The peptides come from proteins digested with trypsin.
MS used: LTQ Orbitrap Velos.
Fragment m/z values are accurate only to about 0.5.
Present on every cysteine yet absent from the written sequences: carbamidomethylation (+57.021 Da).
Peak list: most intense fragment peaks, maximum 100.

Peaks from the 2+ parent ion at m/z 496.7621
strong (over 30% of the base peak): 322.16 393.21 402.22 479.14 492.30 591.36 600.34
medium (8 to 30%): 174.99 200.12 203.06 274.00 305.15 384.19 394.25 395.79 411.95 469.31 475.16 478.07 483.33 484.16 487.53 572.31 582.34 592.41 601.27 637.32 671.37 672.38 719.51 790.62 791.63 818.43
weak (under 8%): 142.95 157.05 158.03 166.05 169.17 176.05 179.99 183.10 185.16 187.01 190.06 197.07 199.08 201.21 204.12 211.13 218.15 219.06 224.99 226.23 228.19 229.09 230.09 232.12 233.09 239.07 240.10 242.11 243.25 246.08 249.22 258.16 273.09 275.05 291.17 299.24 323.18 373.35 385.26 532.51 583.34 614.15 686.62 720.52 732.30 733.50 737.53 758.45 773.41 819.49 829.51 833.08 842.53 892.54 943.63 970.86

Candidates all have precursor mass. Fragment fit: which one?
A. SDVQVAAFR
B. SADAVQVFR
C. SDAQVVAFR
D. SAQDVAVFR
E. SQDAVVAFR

Option C.

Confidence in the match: 99%
Interpreted peaks:
322.16	y2
393.21	y3
492.30	y4
591.36	y5
719.51	y6
790.62	y7
395.79	y7 2+
203.06	b2
274.00	b3
402.22	b4
600.34	b6
671.37	b7
818.43	b8
157.05	y1-H2O
305.15	y2-NH3
773.41	y7-NH3
384.19	b4-H2O
483.33	b5-H2O
484.16	b5-NH3
582.34	b6-H2O
246.08	a3
572.31	a6
174.99	a2 or y1
394.25	y3 isotope
592.41	y5 isotope
601.27	b6 isotope
672.38	b7 isotope
720.52	y6 isotope
791.63	y7 isotope
819.49	b8 isotope